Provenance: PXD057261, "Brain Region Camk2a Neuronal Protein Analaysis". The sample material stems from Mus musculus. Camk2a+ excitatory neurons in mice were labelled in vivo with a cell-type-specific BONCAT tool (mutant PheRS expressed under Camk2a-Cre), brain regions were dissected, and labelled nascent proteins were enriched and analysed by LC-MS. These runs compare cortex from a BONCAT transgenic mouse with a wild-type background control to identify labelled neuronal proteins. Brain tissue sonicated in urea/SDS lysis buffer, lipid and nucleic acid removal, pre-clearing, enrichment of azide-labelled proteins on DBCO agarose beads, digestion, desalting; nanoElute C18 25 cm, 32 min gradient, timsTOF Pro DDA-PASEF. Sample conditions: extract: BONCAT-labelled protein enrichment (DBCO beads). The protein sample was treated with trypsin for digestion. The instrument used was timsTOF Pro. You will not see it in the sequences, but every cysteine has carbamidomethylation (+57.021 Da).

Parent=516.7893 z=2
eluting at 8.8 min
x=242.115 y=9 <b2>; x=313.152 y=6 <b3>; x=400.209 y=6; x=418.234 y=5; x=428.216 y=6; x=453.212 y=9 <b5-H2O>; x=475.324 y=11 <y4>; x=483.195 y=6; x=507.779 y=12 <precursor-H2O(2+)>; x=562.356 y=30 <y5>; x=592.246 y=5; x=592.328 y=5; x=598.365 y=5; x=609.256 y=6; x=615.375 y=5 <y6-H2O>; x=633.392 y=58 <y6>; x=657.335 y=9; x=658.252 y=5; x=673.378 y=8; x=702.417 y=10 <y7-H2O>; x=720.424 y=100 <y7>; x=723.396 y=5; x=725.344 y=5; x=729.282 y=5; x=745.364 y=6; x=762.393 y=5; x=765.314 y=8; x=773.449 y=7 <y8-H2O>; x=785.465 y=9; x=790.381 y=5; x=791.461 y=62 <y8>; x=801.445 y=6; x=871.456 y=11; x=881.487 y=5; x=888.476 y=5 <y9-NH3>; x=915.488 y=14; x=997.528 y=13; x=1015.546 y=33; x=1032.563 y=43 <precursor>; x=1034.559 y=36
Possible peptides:
* [Formyl]-VNASASSLKK (85%)
Modifications: formylation on the N-terminus | Monoisotopic mass: 1031.5611 Da | Error: +2.8 ppm | Matched intensity: 61% | Protein: Fascin (Fscn1, Q61553) | Position in protein: 33-42 | Taxon: Mus musculus | Neutral mass: 1031.564 Da | Order not fixed by the main ion series: V1-N2, S7-K10